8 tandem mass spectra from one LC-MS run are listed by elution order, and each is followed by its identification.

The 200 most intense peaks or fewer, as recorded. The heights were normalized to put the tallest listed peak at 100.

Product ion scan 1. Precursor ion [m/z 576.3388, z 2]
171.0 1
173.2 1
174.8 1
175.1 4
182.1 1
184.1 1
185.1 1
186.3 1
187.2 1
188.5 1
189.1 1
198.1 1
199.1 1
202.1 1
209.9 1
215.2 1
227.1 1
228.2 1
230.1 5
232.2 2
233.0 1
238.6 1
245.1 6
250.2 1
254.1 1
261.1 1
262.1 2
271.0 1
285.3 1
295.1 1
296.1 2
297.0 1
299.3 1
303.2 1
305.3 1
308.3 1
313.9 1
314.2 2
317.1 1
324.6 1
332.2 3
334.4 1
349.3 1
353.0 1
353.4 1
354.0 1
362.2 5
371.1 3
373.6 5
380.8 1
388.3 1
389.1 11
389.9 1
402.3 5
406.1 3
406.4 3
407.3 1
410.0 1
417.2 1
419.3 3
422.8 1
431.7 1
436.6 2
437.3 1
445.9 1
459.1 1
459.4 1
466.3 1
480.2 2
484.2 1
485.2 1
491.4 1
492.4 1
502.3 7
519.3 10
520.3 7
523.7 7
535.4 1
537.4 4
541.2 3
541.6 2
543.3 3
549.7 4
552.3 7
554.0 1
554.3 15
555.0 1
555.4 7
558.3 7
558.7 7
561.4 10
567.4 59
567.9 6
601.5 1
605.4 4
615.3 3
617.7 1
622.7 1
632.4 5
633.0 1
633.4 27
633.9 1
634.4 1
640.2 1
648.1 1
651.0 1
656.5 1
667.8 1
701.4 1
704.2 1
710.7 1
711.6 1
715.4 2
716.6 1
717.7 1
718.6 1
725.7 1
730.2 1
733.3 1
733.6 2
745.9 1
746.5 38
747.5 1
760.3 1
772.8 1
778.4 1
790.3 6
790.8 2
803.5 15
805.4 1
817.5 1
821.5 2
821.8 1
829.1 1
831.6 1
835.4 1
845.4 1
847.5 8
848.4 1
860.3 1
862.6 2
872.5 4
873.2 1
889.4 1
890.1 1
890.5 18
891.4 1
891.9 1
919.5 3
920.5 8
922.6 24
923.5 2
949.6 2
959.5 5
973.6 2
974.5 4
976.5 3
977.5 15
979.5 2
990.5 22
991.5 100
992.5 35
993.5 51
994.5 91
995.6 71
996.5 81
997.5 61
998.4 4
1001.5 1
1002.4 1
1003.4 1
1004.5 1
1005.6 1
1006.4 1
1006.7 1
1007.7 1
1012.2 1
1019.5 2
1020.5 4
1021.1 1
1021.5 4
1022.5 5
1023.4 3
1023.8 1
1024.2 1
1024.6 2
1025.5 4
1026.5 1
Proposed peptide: [TMTpro]-GGTILGSSR (prob. 99%)
Monoisotopic mass: 1150.6631 Da; Bond coverage: 8 of 8; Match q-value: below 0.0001
Peak identities: parent-H2O++ (567.4); b5 (746.5); b4 (633.4); b7 (890.5); b6 (803.5); b8 (977.5); y4-NH3 (389.1); y5 (519.3); b3 (520.3); y8 (790.3); y2-NH3 (245.1); y6 (632.4); b8-H2O (959.5); b1 (362.2); a4 (605.4); y1 (175.1); b7-H2O (872.5); y3-NH3 (332.2); b2 (419.3); b7 M+1 (891.4); b5 M+1 (747.5); y4-NH3 M+1 (389.9)

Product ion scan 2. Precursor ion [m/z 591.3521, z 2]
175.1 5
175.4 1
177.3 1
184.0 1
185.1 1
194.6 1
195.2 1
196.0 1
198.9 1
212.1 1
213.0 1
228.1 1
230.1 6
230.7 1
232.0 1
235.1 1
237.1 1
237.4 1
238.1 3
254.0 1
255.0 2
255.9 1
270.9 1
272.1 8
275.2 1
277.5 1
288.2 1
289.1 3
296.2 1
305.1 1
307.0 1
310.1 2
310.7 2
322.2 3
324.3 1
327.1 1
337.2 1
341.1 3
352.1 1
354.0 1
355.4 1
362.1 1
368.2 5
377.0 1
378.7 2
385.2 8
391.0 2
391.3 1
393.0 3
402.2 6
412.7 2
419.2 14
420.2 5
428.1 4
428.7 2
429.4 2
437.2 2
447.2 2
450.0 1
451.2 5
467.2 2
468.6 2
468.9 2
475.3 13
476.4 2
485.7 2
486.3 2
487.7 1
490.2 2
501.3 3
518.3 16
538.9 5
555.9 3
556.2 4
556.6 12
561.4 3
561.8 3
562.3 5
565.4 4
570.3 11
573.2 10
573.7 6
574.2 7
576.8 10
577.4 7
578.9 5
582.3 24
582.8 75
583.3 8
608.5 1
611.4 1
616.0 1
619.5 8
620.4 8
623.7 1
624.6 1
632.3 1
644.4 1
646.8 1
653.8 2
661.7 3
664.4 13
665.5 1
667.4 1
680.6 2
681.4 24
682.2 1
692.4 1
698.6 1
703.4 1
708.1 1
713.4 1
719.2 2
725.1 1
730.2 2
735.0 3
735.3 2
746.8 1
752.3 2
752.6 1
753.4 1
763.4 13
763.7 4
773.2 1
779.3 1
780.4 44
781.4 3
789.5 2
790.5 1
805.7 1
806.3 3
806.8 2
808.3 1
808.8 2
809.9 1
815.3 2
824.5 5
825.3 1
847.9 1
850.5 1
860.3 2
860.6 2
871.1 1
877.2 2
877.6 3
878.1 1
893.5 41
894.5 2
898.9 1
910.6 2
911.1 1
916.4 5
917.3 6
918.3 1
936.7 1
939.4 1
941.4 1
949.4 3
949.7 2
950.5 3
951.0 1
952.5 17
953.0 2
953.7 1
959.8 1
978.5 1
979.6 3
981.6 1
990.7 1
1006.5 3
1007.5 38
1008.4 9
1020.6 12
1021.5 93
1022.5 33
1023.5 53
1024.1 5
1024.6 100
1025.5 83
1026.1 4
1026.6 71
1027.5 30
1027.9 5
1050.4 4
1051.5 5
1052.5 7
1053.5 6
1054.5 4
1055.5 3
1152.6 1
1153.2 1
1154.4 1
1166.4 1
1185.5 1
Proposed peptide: [TMTpro]-NVYVINR (prob. 99%)
Monoisotopic mass: 1180.6889 Da; Bond coverage: 6 of 6; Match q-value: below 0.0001
Peak identities: parent-H2O++ (582.8); b4 (780.4); b5 (893.5); b6 (1007.5); b3 (681.4); b2 (518.3); b1 (419.2); y6 or b4-NH3 (763.4); y5 or b3-NH3 (664.4); b6 M+1 (1008.4); y2-NH3 (272.1); y3-NH3 (385.2); y3 (402.2); b1 M+1 (420.2); y1 (175.1); b4 M+1 (781.4); y2 (289.1); a6 (979.6); a2 (490.2); b5 M+1 (894.5); b3 M+1 (682.2)

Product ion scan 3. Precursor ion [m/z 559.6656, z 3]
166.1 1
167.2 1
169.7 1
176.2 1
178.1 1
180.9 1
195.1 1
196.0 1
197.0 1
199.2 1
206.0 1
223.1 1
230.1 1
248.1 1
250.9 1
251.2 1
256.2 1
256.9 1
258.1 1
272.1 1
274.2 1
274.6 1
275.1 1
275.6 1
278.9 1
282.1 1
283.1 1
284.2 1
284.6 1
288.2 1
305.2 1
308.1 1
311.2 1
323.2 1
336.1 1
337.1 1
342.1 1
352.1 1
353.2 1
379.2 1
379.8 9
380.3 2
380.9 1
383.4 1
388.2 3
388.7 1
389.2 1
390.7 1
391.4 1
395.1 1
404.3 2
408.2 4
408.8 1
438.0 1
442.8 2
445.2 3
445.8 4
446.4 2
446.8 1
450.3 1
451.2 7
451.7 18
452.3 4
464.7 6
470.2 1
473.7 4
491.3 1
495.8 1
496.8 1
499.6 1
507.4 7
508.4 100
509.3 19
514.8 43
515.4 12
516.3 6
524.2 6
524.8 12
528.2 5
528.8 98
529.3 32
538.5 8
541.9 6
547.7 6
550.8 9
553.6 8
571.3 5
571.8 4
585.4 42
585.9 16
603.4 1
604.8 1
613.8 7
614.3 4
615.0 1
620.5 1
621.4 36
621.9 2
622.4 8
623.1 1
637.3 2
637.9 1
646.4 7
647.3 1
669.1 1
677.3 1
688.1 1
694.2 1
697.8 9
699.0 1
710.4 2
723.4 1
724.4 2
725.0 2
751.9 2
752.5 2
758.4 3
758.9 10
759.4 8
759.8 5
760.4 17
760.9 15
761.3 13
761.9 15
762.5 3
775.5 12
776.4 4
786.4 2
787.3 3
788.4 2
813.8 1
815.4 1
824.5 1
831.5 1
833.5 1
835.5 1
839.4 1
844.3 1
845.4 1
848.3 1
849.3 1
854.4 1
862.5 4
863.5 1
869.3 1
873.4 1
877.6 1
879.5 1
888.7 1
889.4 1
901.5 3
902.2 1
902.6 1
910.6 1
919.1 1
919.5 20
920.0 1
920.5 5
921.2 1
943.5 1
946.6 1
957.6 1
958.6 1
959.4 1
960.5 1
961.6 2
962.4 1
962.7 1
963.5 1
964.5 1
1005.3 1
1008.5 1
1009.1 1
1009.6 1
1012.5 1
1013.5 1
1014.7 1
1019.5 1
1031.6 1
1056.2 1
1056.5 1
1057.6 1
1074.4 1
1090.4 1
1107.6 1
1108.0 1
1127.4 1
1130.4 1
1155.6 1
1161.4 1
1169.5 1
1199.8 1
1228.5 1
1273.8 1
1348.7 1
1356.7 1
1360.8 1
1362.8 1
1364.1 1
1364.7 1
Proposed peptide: [TMTpro]-VLEESGHIGK[TMTpro] (prob. 99%)
Monoisotopic mass: 1675.9754 Da; Bond coverage: 8 of 9; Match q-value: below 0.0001
Peak identities: y2 (508.4); b7++ (528.8); b8++ (585.4); y3 (621.4); b6 (919.5); y2 M+1 (509.3); y6++ or b6-H2O++ (451.7); b4 (775.5); y4++ (379.8); y7-H2O++ (507.4); b9++ (613.8); b3 (646.4); b5 (862.5); y5++ (408.2); y8-H2O++ (571.8); b4 M+1 (776.4); y4 (758.4); b6-H2O (901.5); b1 (404.3); y9++ (637.3); b3 M+1 (647.3); b5 M+1 (863.5)

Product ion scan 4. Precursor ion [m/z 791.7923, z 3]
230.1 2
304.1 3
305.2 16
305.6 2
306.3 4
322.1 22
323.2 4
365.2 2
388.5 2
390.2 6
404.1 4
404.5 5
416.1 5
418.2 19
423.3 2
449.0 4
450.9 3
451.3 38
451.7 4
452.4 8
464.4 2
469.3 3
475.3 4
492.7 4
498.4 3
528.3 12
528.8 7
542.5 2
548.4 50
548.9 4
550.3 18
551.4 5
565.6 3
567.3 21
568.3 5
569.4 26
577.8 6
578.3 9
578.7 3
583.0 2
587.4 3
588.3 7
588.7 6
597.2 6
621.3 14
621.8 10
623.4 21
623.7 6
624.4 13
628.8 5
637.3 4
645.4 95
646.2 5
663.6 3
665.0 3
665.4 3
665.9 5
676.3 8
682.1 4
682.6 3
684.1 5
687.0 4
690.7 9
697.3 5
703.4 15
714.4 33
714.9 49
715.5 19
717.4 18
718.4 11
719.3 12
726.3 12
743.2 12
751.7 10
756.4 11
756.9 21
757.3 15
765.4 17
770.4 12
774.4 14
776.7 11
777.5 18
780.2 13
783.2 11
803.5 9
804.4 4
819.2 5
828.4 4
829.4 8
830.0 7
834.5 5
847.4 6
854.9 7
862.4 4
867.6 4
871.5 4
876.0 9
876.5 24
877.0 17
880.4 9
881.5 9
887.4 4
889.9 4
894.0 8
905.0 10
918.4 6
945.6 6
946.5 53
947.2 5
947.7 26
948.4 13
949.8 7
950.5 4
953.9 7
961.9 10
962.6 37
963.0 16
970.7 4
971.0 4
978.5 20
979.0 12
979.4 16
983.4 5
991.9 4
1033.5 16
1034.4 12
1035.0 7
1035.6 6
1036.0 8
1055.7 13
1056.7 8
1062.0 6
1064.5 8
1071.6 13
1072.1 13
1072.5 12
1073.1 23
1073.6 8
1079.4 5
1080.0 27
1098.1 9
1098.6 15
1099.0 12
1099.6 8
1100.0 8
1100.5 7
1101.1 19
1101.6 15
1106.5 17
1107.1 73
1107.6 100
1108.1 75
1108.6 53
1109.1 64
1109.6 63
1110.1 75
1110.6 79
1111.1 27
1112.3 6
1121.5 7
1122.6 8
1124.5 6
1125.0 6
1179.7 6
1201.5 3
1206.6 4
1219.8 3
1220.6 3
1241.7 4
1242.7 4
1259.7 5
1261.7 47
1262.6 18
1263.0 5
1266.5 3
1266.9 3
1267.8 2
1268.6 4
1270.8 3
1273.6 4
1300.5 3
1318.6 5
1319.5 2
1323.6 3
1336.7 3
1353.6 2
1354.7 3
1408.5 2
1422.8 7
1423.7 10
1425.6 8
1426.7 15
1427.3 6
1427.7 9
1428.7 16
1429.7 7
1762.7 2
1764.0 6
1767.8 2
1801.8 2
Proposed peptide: [TMTpro]-LGLENDWSVK[TMTpro]GDK[TMTpro] (prob. 90%)
Monoisotopic mass: 2372.3521 Da; Bond coverage: 10 of 12; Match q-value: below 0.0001
Peak identities: b6 (946.5); y7++ (714.9); y1 (451.3); b10++ (876.5); b7++ (567.3); y3 (623.4); y12++ (978.5); b1 (418.2); b4 (717.4); y6++ (621.3); y4 (1055.7); y4++ (528.3); b4 M+1 (718.4); b12++ (961.9); b11++ (905.0); a5 (803.5); y9++ (829.4); y4 M+1 (1056.7); b3 (588.3); b9 (1318.6); y6 (1241.7); b2 (475.3); b9 M+1 (1319.5)

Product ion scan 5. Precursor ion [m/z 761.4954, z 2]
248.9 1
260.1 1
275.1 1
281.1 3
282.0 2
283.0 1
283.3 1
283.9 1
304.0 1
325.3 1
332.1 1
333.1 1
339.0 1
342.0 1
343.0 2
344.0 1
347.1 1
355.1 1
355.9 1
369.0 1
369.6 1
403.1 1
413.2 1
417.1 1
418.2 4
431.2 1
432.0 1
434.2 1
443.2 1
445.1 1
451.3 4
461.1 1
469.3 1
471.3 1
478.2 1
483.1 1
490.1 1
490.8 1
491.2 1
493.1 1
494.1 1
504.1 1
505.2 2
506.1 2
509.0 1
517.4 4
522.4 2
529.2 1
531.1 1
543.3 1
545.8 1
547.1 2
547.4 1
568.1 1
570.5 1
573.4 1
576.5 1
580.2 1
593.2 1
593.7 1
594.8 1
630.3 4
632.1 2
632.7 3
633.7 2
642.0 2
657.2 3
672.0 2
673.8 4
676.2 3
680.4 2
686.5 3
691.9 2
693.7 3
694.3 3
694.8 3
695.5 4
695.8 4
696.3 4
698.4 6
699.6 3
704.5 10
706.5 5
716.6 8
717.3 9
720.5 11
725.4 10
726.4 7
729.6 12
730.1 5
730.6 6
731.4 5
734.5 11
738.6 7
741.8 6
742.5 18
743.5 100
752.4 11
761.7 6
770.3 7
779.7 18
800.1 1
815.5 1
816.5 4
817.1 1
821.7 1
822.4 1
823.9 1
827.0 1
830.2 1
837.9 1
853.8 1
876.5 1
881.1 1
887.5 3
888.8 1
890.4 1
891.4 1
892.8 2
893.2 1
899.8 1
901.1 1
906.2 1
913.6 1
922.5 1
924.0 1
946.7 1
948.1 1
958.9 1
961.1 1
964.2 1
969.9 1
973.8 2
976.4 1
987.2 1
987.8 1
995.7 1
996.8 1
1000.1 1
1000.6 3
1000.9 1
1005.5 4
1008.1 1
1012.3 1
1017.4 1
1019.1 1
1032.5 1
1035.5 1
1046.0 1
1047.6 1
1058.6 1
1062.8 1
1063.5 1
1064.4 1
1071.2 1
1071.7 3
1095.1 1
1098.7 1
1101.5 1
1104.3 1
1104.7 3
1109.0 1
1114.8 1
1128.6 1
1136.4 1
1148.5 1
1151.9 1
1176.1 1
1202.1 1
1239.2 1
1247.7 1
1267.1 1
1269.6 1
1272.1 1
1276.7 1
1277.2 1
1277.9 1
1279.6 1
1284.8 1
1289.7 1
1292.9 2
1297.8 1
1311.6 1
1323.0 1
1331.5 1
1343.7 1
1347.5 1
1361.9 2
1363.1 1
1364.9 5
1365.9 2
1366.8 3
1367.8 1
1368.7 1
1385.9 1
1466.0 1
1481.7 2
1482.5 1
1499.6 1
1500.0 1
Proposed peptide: [TMTpro]-LVLADAIAK[TMTpro] (prob. 90%)
Monoisotopic mass: 1520.9787 Da; Bond coverage: 7 of 8; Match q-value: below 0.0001
Peak identities: parent-H2O++ (752.4); y4 (706.5); y7 (1005.5); b5 (816.5); b1 (418.2); b2 (517.4); y1 (451.3); b3 (630.3); y8 (1104.7); b6 (887.5); b7 (1000.6); b8 (1071.7); y2 (522.4)

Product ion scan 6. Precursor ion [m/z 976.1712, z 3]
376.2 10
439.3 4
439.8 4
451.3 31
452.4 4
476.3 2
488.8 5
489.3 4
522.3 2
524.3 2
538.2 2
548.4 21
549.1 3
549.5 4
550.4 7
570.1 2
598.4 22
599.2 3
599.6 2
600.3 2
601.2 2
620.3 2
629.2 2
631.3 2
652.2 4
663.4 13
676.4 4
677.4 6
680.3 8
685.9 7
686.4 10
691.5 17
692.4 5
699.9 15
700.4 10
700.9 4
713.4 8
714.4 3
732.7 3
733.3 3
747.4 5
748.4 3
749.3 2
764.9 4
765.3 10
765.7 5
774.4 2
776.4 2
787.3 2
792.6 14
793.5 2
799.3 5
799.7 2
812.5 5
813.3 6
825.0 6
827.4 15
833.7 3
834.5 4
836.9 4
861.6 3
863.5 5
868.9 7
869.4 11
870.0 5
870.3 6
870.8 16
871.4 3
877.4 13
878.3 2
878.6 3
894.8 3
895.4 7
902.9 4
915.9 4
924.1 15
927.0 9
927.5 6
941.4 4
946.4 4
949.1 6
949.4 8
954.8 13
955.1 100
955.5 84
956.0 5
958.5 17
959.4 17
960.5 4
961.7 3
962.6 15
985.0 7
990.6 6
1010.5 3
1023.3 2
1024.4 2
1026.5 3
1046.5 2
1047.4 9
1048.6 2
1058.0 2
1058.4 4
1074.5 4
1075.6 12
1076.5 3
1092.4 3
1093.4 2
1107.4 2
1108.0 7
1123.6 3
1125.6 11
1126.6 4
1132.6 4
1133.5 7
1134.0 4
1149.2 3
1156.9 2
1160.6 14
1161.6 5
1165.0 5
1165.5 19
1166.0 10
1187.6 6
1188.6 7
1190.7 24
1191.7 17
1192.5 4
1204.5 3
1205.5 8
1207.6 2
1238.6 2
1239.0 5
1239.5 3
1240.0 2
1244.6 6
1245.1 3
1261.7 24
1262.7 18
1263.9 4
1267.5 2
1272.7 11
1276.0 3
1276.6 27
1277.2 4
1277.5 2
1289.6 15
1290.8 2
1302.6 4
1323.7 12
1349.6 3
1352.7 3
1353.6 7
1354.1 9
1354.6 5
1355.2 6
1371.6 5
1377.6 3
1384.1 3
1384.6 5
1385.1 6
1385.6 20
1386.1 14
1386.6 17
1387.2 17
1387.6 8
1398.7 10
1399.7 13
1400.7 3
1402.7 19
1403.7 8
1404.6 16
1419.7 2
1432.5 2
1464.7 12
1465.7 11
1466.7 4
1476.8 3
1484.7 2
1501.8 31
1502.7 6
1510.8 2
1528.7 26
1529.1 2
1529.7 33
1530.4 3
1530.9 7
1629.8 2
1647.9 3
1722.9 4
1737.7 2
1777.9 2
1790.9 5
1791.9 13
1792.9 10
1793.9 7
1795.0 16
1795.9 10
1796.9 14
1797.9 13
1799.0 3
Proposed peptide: [TMTpro]-APFAWVVDAHPEDIDM[Oxidation]VDFK[TMTpro] (prob. 99%)
Monoisotopic mass: 2925.4868 Da; Bond coverage: 13 of 19; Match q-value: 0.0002
Peak identities: y1 (451.3); y10 (1528.7); b8 (1190.7); b9 (1261.7); y2 (598.4); b18++ (1165.5); b9 M+1 (1262.7); b8 M+1 (1191.7); b6-H2O (958.5); b4 (691.5); b13++ (870.8); b10++ (699.9); a4 (663.4); b5 (877.4); b7 (1075.6); b10 (1398.7); b1 (376.2); y10++ (765.3); y3 (713.4); y12++ (868.9); y7 (1187.6); b4 M+1 (692.4); y4 (812.5); y6 (1074.5); y1 M+1 (452.4); y3 M+1 (714.4); b7 M+1 (1076.5); y2 M+1 (599.2); b5 M+1 (878.3)

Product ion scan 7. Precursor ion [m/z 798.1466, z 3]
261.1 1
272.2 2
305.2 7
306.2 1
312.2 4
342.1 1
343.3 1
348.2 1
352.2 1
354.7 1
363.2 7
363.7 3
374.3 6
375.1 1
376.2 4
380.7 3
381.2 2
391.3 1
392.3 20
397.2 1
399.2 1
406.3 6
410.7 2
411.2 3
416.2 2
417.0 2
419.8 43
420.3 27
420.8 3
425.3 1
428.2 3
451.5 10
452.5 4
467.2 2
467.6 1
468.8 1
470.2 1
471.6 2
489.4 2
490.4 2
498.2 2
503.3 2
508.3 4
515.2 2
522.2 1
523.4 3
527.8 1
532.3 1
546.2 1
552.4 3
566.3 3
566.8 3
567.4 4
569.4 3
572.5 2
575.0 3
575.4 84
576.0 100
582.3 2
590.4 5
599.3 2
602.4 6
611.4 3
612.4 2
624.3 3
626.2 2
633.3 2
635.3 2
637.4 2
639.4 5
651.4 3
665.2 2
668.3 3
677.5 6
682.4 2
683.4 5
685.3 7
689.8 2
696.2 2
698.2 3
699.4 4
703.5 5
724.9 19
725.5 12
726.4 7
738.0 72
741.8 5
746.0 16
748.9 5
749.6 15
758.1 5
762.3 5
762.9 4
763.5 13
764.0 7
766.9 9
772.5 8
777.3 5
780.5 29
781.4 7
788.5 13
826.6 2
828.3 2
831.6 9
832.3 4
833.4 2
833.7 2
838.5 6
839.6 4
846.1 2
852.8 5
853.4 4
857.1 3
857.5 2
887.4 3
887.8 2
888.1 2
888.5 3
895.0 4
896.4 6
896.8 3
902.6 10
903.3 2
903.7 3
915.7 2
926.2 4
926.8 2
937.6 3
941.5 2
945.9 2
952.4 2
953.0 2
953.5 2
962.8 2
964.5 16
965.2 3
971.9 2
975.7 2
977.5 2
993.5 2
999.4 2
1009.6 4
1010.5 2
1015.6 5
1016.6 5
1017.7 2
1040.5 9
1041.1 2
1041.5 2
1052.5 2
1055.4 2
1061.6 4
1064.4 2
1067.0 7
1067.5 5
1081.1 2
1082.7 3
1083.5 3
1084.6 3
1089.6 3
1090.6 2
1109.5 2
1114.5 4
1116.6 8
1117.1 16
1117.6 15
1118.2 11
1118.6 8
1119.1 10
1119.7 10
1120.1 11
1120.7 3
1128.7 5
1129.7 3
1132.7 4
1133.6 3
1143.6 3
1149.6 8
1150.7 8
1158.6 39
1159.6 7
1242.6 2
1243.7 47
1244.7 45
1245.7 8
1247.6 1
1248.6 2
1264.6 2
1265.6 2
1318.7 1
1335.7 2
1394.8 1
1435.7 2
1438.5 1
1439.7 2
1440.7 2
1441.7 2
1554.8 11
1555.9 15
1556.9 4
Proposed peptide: [TMTpro]-ALTLGAALLDPVDLPLSRPR (prob. 99%)
Monoisotopic mass: 2391.4174 Da; Bond coverage: 12 of 19; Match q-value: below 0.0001
Peak identities: y10++ (575.4); b10 (1243.7); b10 M+1 (1244.7); y7++ (419.8); y13++ (746.0); y6 (725.5); b13 (1554.8); b7 (902.6); b6 (831.6); y10 (1149.6); y14-H2O++ (772.5); y6 M+1 (726.4); y7 (838.5); b8 (1015.6); b4 (703.5); b3 (590.4); b9 (1128.7); y7 M+1 (839.6); b1 (376.2); b9 M+1 (1129.7); y3 (428.2); y2 (272.2)

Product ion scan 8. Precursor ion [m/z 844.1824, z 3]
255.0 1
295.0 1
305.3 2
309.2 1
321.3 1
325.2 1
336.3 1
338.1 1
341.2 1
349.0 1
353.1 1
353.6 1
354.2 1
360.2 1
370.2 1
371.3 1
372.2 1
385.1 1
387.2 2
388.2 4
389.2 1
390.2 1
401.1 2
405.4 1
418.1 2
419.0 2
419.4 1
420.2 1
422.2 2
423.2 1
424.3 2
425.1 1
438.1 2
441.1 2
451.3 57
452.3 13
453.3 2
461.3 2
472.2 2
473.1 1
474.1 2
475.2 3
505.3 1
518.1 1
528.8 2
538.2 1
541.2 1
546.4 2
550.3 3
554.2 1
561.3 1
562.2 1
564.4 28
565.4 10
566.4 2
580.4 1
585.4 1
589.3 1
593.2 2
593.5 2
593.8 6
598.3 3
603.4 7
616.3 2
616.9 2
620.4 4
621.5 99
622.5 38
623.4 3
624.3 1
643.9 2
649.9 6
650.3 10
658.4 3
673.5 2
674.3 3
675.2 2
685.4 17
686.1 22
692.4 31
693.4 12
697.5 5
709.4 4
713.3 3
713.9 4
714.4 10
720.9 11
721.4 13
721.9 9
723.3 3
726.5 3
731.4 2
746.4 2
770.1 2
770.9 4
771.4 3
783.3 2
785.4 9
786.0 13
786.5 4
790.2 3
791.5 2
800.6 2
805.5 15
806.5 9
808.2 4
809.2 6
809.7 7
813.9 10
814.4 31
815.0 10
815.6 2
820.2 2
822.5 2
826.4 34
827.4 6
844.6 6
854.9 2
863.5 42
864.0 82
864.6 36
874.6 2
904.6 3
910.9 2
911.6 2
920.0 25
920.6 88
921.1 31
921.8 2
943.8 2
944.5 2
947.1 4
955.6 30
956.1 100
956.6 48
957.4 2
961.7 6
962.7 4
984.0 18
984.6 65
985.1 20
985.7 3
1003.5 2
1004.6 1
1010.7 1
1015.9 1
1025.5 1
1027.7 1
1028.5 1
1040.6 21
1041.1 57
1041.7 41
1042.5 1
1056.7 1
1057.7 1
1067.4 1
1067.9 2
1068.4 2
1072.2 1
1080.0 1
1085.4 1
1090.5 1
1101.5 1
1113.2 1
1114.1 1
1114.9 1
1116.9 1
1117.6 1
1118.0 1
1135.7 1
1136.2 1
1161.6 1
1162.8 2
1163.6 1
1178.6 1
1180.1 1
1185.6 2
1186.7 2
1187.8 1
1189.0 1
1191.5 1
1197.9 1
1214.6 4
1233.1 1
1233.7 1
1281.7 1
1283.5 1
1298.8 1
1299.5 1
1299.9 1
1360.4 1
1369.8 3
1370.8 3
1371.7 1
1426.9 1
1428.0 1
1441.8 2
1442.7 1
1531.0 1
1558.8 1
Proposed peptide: [TMTpro]-LSPELVLELAAEGVLAGLK[TMTpro] (prob. 99%)
Monoisotopic mass: 2529.5279 Da; Bond coverage: 11 of 18; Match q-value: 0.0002
Peak identities: b16++ (956.1); y3 (621.5); b14++ (864.0); b17++ (984.6); b18++ (1041.1); y1 (451.3); y3 M+1 (622.5); b5-H2O (826.4); b13++ (814.4); y4 (692.4); y2 (564.4); b15++ (920.0); b10++ (685.4); y5 (805.5); y1 M+1 (452.3); b11++ (721.4); y4 M+1 (693.4); y2 M+1 (565.4); b4-NH3 (714.4); b9++ (650.3); b12++ or y13-H2O++ (785.4); y5 M+1 (806.5); y3-H2O (603.4); y7 (961.7); b5-H2O M+1 (827.4); y7 M+1 (962.7); y6 (904.6); b10 (1369.8); b4 (731.4)

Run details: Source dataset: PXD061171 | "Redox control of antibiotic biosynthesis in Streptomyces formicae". The analysed material came from Streptomyces formicae. Protease: trypsin. Spectra were acquired by CID fragmentation; the instrument was Orbitrap Eclipse. Low-resolution MS/MS; allow 0.5 m/z on fragment masses.